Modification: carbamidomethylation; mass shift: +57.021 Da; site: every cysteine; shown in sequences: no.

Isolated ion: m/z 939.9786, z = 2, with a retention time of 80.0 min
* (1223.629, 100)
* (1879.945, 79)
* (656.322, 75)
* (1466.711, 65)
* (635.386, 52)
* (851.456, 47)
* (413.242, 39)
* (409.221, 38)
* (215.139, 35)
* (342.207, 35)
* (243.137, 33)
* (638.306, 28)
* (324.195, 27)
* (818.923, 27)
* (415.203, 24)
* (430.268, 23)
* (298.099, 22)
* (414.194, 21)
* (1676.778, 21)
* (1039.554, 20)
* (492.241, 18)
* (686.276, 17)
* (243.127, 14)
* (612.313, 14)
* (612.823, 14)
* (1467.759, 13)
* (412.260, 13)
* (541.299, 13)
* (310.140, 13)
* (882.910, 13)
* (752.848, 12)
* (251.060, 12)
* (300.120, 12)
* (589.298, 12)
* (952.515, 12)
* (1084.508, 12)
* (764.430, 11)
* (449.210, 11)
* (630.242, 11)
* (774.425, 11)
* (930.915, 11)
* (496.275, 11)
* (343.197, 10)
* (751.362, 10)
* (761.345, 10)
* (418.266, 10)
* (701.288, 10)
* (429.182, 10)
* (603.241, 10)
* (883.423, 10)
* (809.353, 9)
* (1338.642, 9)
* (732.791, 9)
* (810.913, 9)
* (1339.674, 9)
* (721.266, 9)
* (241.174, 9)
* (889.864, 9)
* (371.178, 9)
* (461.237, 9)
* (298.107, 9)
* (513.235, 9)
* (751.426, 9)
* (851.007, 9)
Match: EIVAQDPSSTSELLSFR
Chance of being right: 99%
Formula: C81H131N21O30; Calculated monoisotopic mass: 1877.9371 Da; Share of listed intensity explained: 53%; Bond coverage: 11 of 16; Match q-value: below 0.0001; Source protein: Elongation factor Ts, mitochondrial (tsf1, Q9HGL5); Position in protein: 254-270; Order not shown by the fragments: E1-I2, P7-S8, S15-R17
Matched peaks:
* (1223.629, 100) y11
* (1879.945, 79) ?
* (656.322, 75) b6
* (1466.711, 65) y13
* (635.386, 52) y5
* (851.456, 47) y7
* (413.242, 39) b4
* (409.221, 38) y3
* (215.139, 35) a2
* (342.207, 35) b3
* (243.137, 33) b2
* (638.306, 28) b6-H2O
* (324.195, 27) b3-H2O
* (818.923, 27) y15^2+
* (415.203, 24) ?
* (430.268, 23) ?
* (298.099, 22) ?
* (414.194, 21) ?
* (1676.778, 21) ?
* (1039.554, 20) y9
* (492.241, 18) ?
* (686.276, 17) ?
* (243.127, 14) ?
* (612.313, 14) y11^2+
* (612.823, 14) ?
* (1467.759, 13) ?
* (412.260, 13) ?
* (541.299, 13) b5
* (310.140, 13) ?
* (882.910, 13) ?
* (752.848, 12) ?
* (251.060, 12) ?
* (300.120, 12) DPS internal
* (589.298, 12) ?
* (952.515, 12) y8
* (1084.508, 12) ?
* (764.430, 11) y6
* (449.210, 11) ?
* (630.242, 11) ?
* (774.425, 11) ?
* (930.915, 11) ?
* (496.275, 11) ?
* (343.197, 10) ?
* (751.362, 10) ?
* (761.345, 10) ?
* (418.266, 10) ?
* (701.288, 10) ?
* (429.182, 10) ?
* (603.241, 10) ?
* (883.423, 10) ?
* (809.353, 9) ?
* (1338.642, 9) y12
* (732.791, 9) ?
* (810.913, 9) ?
* (1339.674, 9) ?
* (721.266, 9) ?
* (241.174, 9) ?
* (889.864, 9) ?
* (371.178, 9) ?
* (461.237, 9) ?
* (298.107, 9) ?
* (513.235, 9) ?
* (751.426, 9) ?
* (851.007, 9) ?

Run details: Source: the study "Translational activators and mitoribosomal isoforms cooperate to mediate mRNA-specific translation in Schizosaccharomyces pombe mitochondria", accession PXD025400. The specimen is from Schizosaccharomyces pombe 927. The study identifies translational activators (Cbp7, Cbp8) and partners controlling Cytb and Cox1 synthesis in fission yeast mitochondria. cMyc-tagged Cbp7, Mrh5 and Ppr4 were immunoprecipitated from mitochondrial extracts, with an untagged wild type as control, and co-purifying proteins were identified by LC-MS/MS. The sample: material: mitochondria; extract: anti-cMyc immunoprecipitate. Peptides were produced with trypsin as the protease. Instrument for these spectra: timsTOF Pro.